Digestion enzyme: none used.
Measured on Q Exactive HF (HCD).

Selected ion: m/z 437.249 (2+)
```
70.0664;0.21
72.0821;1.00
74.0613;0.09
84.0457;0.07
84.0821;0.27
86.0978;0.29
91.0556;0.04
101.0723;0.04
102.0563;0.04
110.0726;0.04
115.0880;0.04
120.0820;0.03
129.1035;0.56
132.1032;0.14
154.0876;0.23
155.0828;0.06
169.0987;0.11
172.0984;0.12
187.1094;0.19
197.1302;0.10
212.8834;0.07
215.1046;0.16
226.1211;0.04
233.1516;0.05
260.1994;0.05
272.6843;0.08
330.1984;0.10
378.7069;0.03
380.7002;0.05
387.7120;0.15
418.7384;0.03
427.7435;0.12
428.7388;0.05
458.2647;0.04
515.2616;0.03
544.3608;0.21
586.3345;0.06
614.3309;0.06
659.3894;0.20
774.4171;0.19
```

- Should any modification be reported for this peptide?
  Negative.

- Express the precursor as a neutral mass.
  Mass (neutral) 872.483 Da, computed as (m/z − 1.00728) × 2.

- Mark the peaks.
  * 72.0821 = imm(V)
* 84.0821 = imm(K-NH3)
* 86.0978 = imm(L/I)
* 132.1032 = y1
* 187.1094 = a2
* 215.1046 = b2
* 260.1994 = y2
* 272.6843 = y5^2
* 330.1984 = y6^2
* 378.7069 = y7-H2O^2
* 387.7120 = y7^2
* 544.3608 = y5
* 659.3894 = y6
* 774.4171 = y7

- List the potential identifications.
  * VDDGARKL (0.99)